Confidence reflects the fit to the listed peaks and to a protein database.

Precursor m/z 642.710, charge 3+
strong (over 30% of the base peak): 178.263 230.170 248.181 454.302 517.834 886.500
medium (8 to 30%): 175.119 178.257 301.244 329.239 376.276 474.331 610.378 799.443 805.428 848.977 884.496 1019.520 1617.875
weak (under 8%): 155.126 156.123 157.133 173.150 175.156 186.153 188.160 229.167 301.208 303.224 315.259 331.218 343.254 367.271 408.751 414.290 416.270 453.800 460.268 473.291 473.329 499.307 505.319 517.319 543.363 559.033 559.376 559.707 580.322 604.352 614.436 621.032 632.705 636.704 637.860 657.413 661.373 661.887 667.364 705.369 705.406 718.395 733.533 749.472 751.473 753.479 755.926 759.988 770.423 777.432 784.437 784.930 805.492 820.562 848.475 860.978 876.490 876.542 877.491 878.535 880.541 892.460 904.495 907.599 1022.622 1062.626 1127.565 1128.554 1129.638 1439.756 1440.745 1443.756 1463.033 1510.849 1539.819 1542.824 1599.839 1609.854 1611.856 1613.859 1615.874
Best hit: (tmt)-VSTSGGSVDSSK(tmt)K(tmt), confident
Modified residues: a TMT 6/10/11-plex tag on the N-terminus, a TMT 6/10/11-plex tag on K12 and a TMT 6/10/11-plex tag on K13
Chemical formula: C73[13C]12H147N18[15N]3O28
Calculated mass: 1925.1038 Da
Share of listed intensity explained: 37%
Cleavages seen: 12 of 12
Neutral mass: 1925.108 Da
Order not shown by the fragments: none
Ions assigned: 230.17 -> whole tag, 454.30 -> y4^2+, 376.28 -> y1, 799.44 -> y12^2+, 301.24 -> a1, 1019.52 -> b9, 329.24 -> b1, 805.43 -> b7, 636.70 -> parent-H2O^3+, 1022.62 -> y5, 416.27 -> b2, 718.40 -> b6, 755.93 -> y11^2+, 907.60 -> y4, 661.89 -> y9^2+, 705.41 -> y10^2+, 777.43 -> a7, 904.50 -> b8, 367.27 -> y2^2+, 604.35 -> b4, 661.37 -> b5, 820.56 -> y3, 517.32 -> b3, 733.53 -> y2, 1510.85 -> y11, 499.31 -> b3-H2O

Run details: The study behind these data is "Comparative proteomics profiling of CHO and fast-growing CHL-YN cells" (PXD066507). The biological material was derived from Cricetulus griseus. RIPA lysis, DTT/iodoacetamide, SP3 cleanup, on-bead trypsin digestion, TMT10plex labelling, pooling, basic reversed-phase fractionation into 24 fractions; nanoLC C18 90 min gradient, Orbitrap Fusion Lumos, data-dependent top-15 HCD MS2. Conditions of this sample: tmt channels: CHO-K1-IgG cells, CHL-YN-IgG cells, lung tissue (triplicates); fraction: 12. Proteolysis was carried out with trypsin. Measured on Orbitrap Fusion Lumos (HCD).